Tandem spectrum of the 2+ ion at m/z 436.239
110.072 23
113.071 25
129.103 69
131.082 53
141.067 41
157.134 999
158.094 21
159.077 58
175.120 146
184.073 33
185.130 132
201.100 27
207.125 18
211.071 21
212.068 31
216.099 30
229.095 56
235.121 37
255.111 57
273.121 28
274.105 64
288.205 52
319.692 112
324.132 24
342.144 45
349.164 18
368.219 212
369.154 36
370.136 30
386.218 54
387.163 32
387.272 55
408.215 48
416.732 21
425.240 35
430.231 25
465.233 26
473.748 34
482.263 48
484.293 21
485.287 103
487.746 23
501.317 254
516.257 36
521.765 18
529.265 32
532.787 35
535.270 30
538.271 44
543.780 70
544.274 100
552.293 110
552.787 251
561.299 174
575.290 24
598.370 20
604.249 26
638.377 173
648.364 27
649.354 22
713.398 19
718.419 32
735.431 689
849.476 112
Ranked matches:
#1 TGDLPVNR (0.90)
PTMs: none; Chemical formula: C36H62N12O13; Calculated monoisotopic mass: 870.4559 Da; Share of listed intensity explained: 10%; Source protein: Chemotaxis protein CheA (C3Y92_08815, A0A4P6HMV1); Location: 77-84; Neutral mass: 870.463 Da; Order taken from the database: T1-G2, P5-N7
Matched peaks: y1 = 175.120; y4 = 485.287; b3 = 274.105; b2 = 159.077; a2 = 131.082; b2-H2O = 141.067; y1-NH3 = 158.094; y5 = 598.370; y6 = 713.398
Looks chimeric with: AIGTNNPHNVLR (3+), giving b2 = 185.130; y2 = 288.205; y3 = 387.272; y4 = 501.317; y5 = 638.377; y6 = 735.431; y7 = 849.476

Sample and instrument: The sample: material: cells; genotype: wild type; treatment: electron donor: ethanol; dose: 20 mM; medium: sulfate basal medium with cobalt and vitamin B12; time: mid-exponential phase. The enzyme used for digestion was trypsin. Spectra were acquired by HCD fragmentation; the instrument was Orbitrap Exploris 480.